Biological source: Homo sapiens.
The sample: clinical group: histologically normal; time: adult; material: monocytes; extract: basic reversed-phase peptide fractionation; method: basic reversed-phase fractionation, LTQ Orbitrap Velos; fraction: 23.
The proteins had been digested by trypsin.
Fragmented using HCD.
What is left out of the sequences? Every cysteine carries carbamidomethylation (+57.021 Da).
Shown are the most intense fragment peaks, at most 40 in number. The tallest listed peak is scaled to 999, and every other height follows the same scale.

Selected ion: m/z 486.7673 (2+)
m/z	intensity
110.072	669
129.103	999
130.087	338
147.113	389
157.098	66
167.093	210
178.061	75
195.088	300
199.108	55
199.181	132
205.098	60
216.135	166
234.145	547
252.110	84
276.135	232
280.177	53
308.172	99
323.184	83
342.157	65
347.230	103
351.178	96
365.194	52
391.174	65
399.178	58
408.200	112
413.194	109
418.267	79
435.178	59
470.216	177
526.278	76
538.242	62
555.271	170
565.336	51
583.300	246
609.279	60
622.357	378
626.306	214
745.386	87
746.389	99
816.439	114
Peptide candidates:
  (+43.01)-IGHGFALSK - 0.99
Chemical formula: C44H69N13O12 | Explained intensity: 80% | Bonds covered: 7 of 8 | Residues the ladder does not order: G2-H3
Fragment matches: a1 129.103 | imm(H) 110.072 | y2 234.145 | y1 147.113 | y6 622.357 | y1-NH3 130.087 | internal GH 195.088 | internal GFA 276.135 | b6 626.306 | internal GH-CO 167.093 | b5 555.271 | y2-H2O 216.135 | y8 816.439 | b4 408.200 | internal HGFA 413.194 | y3 347.230 | b3 351.178 | internal GHG 252.110 | a3 323.184 | y4 418.267 | b1 157.098 | internal HGF 342.157 | internal GF 205.098 | internal GHGF 399.178 | y5 565.336